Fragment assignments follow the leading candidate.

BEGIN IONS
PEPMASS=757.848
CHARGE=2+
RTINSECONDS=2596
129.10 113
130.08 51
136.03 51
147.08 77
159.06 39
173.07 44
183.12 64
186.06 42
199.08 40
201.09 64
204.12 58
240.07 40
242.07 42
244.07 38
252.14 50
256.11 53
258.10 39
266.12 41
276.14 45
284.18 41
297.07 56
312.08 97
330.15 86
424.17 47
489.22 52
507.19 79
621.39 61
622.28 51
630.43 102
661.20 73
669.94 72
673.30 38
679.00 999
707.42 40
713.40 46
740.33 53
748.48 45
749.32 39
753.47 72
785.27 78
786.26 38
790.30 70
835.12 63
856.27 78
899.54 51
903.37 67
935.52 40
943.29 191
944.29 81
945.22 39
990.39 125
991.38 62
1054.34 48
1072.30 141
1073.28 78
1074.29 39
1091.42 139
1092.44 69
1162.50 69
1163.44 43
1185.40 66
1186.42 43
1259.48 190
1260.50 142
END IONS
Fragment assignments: [(147.08, "y1"), (507.19, "y4"), (785.27, "y6"), (856.27, "y7"), (943.29, "y8"), (1072.30, "y9"), (1185.40, "y10"), (201.09, "b2"), (330.15, "b3"), (129.10, "y1-H2O"), (489.22, "y4-H2O"), (1054.34, "y9-H2O"), (183.12, "b2-H2O"), (312.08, "b3-H2O"), (990.39, "b9-H2O"), (173.07, "a2"), (136.03, "immonium Y"), (786.26, "y6 isotope"), (944.29, "y8 isotope"), (991.38, "b9-H2O isotope"), (1073.28, "y9 isotope"), (1186.42, "y10 isotope")]
Match: ISELESAYDSSE[Carbamidomethyl]K - outside chance, 25%; ISELESAYD[Carbamidomethyl]SSEK - outside chance, 5%
Too few site-determining ions to place the modification firmly.

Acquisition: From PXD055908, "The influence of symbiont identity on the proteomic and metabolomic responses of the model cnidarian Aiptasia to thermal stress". Organism(s): Exaiptasia diaphana. Conditions of this sample: material: host tissue fraction (symbionts removed). For digestion, trypsin was used. Acquired on Orbitrap Fusion Lumos with HCD. MS2 resolution: low (0.5 m/z tolerance).